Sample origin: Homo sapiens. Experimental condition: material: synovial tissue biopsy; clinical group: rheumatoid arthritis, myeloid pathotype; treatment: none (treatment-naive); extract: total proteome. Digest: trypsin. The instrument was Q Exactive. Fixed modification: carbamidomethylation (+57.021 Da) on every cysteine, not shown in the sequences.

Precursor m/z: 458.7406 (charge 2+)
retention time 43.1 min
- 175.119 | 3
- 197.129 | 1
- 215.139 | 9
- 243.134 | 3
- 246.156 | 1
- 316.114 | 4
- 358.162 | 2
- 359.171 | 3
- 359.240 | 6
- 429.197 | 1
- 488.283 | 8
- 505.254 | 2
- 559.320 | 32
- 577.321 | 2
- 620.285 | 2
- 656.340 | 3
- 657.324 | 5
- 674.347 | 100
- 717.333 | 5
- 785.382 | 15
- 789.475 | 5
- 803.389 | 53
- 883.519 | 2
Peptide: LQ(deam)DAEIAR
Reliability: 0.99
Share of listed intensity explained: 92%; Bond coverage: 7 of 7; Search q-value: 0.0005; Protein's organism: Homo sapiens
Annotation: [(175.119, "y1"), (215.139, "a2"), (243.134, "b2"), (246.156, "y2"), (316.114, "internal-Q(deam)DA"), (358.162, "b3"), (359.240, "y3"), (429.197, "b4"), (488.283, "y4"), (559.320, "y5"), (656.340, "y6-H2O"), (657.324, "y6-NH3"), (674.347, "y6"), (785.382, "y7-H2O"), (803.389, "y7")]